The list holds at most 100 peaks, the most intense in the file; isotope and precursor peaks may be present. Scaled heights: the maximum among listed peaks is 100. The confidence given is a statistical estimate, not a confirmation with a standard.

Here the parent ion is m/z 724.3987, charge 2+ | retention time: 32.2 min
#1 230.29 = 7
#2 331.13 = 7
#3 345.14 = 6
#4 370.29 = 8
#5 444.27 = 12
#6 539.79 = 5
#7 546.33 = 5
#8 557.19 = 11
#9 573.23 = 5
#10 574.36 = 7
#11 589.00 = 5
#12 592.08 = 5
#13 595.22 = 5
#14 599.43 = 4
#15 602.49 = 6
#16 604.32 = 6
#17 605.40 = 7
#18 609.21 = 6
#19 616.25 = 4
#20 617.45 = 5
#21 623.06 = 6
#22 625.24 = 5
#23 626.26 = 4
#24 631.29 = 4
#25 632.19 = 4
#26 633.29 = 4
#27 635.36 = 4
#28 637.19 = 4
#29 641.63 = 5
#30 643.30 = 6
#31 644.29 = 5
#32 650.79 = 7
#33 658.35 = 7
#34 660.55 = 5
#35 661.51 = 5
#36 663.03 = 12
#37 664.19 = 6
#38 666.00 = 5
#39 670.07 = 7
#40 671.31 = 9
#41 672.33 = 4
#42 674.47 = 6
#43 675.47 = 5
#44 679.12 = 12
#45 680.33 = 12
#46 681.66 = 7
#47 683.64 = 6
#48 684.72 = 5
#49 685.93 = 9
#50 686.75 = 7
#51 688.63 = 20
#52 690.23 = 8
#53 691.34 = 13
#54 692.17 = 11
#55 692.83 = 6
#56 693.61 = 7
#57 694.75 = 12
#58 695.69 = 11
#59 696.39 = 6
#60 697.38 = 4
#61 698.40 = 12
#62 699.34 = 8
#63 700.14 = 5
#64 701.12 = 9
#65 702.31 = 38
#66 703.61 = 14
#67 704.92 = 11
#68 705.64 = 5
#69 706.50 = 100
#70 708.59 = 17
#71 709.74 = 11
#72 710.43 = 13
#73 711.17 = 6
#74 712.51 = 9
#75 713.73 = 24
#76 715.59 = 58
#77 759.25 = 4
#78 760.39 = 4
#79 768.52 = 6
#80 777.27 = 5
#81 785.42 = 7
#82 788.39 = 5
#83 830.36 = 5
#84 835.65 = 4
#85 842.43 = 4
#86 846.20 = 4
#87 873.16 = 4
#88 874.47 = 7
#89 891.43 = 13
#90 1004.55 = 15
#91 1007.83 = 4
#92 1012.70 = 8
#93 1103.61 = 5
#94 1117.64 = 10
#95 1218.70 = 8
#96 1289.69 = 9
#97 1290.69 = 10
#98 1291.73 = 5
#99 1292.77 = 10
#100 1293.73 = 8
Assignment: [TMT6plex]-TILNNGK[Acetyl]TC[Carbamidomethyl]R (near certain)
Formula: C57[13C]4H107N18[15N]O19S | Calculated mass: 1446.7816 Da | Mass error: +0.9 ppm | Cleavages seen: 7 of 9 | From protein: Carbonic anhydrase 3 (CA3, P07451) | Species: Homo sapiens | Neutral mass: 1446.783 Da | Residues the ladder does not order: T8-R10
Annotation: b(1) = 331.13, b(2) = 444.27, b(3) = 557.19, b(4) = 671.31, b(4) 13C = 672.33, precursor-H2O++ = 715.59, y(6)-H2O = 759.25, y(6)-NH3 = 760.39, b(5)-NH3 = 768.52, y(6) = 777.27, b(5) = 785.42, b(6) = 842.43, y(7)-NH3 = 874.47, y(7) = 891.43, y(8) = 1004.55, b(7) = 1012.70, y(9) = 1117.64

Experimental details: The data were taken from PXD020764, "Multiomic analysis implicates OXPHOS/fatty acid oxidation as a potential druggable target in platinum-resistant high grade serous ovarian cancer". The origin of the sample is Homo sapiens. Sample details: material: cells; health: high grade serous ovarian cancer; extract: acetyl-lysine peptide enrichment (acetylome); multiplexed conditions: cell line pairs (platinum-sensitive and resistant), carboplatin 8 h, 24 h or vehicle, plus bridge channel. The proteins were cleaved with trypsin. Note that the data were acquired on Orbitrap Fusion with CID fragmentation. MS2 resolution: low (0.5 m/z tolerance).